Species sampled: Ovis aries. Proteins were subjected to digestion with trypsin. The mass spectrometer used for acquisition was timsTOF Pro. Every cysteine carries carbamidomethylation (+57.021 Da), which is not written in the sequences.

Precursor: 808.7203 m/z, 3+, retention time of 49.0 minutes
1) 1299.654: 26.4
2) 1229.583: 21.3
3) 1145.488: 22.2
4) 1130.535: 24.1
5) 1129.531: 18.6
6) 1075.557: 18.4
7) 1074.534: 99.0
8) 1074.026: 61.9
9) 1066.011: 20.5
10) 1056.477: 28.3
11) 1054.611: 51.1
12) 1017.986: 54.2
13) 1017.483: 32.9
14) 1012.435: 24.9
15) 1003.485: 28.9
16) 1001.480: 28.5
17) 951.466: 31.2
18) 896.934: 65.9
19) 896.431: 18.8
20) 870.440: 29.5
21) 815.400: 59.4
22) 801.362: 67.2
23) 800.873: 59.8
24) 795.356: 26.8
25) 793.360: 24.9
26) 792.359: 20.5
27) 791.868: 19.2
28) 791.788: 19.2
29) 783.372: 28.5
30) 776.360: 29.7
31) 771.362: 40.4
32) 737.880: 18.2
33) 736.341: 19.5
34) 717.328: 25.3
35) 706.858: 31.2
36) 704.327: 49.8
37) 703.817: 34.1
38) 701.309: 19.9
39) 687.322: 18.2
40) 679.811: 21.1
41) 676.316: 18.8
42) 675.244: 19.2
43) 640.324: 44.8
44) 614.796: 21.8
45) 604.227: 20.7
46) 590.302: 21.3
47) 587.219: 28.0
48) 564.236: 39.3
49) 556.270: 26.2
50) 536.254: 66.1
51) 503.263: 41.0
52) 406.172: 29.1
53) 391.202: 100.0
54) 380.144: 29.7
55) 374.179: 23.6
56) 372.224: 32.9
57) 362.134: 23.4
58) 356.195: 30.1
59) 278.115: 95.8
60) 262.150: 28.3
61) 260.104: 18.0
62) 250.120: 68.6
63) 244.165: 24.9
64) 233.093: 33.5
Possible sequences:
  NYINQYSEIAVQMVMHMQPK | 99%
Chemical formula: C106H166N28O31S3
Theoretical neutral mass: 2423.1436 Da
Explained intensity: 49%
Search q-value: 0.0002
Organism: Ovis aries
Measured neutral mass: 2423.139 Da
Residues the ladder does not order: N1-Y2, N4-Q5, Y6-E8, P19-K20
Peak identities:
  244.165 y2
  250.120 a2
  260.104 b2-H2O
  278.115 b2
  356.195 int(INQ)
  362.134 int(YSE-H2O)
  372.224 y3
  380.144 int(YSE)
  391.202 b3
  406.172 int(NQY)
  503.263 y4
  614.796 y10^2
  640.324 y5
  706.858 y12^2
  771.362 y6
  870.440 y7
  896.431 y15^2
  951.466 y16-H2O^2
  1001.480 y8
  1012.435 b8
  1017.483 y17^2
  1017.986 y17^2 M+1
  1074.026 y18^2
  1074.534 y18^2 M+1
  1129.531 y9
  1130.535 b19-H2O^2
  1299.654 y11